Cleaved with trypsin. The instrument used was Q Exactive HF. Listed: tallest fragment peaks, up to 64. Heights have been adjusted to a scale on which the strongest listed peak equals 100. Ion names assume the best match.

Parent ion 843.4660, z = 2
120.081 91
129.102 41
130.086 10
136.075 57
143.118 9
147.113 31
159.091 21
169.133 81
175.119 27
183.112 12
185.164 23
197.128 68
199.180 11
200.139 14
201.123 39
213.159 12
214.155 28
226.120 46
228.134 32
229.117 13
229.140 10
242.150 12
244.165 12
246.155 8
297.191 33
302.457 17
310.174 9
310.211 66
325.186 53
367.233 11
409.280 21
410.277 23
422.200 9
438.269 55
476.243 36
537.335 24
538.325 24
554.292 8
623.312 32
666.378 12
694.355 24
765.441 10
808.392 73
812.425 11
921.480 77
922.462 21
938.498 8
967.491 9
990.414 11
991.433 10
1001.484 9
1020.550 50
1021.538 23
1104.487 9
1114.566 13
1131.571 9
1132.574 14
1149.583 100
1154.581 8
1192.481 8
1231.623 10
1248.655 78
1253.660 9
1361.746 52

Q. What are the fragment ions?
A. [(147.11, "y1 +K"), (476.24, "y4 +NNT"), (623.31, "y5 +F"), (694.36, "y6 +A"), (808.39, "y7 +N"), (921.48, "y8 +L"), (1020.55, "y9 +V"), (1149.58, "y10 +E"), (1248.66, "y11 +V"), (1361.75, "y12 +L"), (226.12, "b3 +GAP"), (325.19, "b4 +V"), (438.27, "b5 +L"), (537.34, "b6 +V"), (666.38, "b7 +E"), (765.44, "b8 +V"), (129.10, "y1-H2O"), (130.09, "y1-NH3"), (1131.57, "y10-H2O"), (1132.57, "y10-NH3"), (1231.62, "y11-NH3"), (297.19, "a4"), (410.28, "a5"), (169.13, "internal-PV-CO"), (185.16, "internal-VL-CO"), (197.13, "internal-PV"), (200.14, "internal-LN-CO"), (201.12, "internal-VE-CO"), (213.16, "internal-VL"), (228.13, "internal-LN"), (229.12, "internal-VE"), (310.21, "internal-PVL"), (409.28, "internal-PVLV"), (538.33, "internal-PVLVE"), (120.08, "imm F")]

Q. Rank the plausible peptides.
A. GAPVLVEVLNAFNNTK [0.99]